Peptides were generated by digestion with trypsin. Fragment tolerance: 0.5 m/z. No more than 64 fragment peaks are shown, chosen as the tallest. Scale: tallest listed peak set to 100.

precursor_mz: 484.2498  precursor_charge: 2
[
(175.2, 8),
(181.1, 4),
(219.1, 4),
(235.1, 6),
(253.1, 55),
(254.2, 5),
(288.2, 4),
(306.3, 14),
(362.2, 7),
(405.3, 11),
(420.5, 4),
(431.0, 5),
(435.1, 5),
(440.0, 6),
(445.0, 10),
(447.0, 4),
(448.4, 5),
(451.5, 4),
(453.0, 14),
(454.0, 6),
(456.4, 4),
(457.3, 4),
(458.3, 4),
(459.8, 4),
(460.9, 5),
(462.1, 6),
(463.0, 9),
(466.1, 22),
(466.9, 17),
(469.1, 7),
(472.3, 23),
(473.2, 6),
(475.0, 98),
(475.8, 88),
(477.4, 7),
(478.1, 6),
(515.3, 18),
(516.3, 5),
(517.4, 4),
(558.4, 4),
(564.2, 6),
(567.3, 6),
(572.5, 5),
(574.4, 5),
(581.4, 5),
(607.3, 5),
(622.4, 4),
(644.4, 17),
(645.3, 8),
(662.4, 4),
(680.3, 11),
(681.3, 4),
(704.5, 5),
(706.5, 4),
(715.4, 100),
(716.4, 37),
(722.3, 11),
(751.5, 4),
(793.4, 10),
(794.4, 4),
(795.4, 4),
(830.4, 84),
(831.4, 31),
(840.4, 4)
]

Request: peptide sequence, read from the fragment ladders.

The precursor has m/z 484.2498 and charge 2+, which gives a neutral mass of 966.485 Da.

The y series is read from the C-terminus and starts from water plus a proton (19.018):
y1 175.2: +156.2 = R
y2 288.2: +113.0 = L/I
y4 515.3: +227.1 = tentatively A + R, or K/Q + V, or L/I + N, order unknown
y5 644.4: +129.1 = E
y6 715.4: +71.0 = A
y7 830.4: +115.0 = D
From the last y ion to the intact peptide (MH+): 137.1 = H

Starting from a proton (1.007), the b series reads from the N-terminus:
b2 253.1: +252.1 = tentatively D + H, order unknown
b4 453.0: +199.9 = tentatively A + E, or L/I + S, or T + V, order unknown
b5 567.3: +114.3 = N
b6 680.3: +113.0 = L/I
b7 793.4: +113.1 = L/I
From the last b ion to the whole peptide (MH+, less water): 156.1 = R

The assignment is HDAENLLR, and calculation gives its mass as 966.488 Da. The mass differences alone cannot distinguish L from I.

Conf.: 99%
Fragment ions:
175.2  y1+
288.2  y2+
515.3  y4+
644.4  y5+
715.4  y6+
830.4  y7+
253.1  b2+
453.0  b4+
567.3  b5+
680.3  b6+
793.4  b7+
235.1  b2-H2O+
435.1  b4-H2O+
475.0  prec-H2O++
516.3  y4+ iso1
645.3  y5+ iso1
681.3  b6+ iso1
716.4  y6+ iso1
794.4  b7+ iso1
831.4  y7+ iso1